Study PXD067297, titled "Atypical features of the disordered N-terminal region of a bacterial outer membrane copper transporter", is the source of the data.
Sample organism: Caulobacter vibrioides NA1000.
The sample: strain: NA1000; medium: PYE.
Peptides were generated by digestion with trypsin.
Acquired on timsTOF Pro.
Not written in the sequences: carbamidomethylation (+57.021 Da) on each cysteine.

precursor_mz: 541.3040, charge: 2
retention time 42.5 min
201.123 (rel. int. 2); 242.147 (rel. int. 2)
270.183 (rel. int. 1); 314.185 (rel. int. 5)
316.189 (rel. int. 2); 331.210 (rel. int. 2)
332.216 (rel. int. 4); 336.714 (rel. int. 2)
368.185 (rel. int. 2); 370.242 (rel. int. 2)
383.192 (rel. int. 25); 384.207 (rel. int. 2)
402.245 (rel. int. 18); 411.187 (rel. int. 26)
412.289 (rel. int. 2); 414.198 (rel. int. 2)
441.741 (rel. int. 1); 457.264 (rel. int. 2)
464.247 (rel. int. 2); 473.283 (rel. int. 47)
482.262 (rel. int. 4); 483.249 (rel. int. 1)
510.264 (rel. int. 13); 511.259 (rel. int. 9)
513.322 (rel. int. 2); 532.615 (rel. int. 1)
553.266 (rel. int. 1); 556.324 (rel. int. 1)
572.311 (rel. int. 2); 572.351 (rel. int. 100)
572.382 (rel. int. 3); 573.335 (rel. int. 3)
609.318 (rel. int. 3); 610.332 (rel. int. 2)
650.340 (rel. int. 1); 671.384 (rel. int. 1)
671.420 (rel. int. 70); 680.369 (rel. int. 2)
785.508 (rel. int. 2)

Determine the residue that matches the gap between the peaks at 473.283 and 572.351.
A gap of 99.068 fits valine (V), residue mass 99.068.

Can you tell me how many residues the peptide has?
Number of residues: 11.

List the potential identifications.
1. (pyro)-QADIVVAAVGR: 0.99

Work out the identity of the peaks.
242.147,VAA internal
270.183,VVA internal
314.185,y3-NH3
331.210,y3
383.192,a4
402.245,y4
411.187,b4
473.283,y5
572.351,y6
609.318,b6
671.420,y7

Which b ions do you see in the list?
b4 and b6.

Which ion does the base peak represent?
m/z 572.351 is assigned as y6, that is, the last 6 residues (VAAVGR), charge 1+.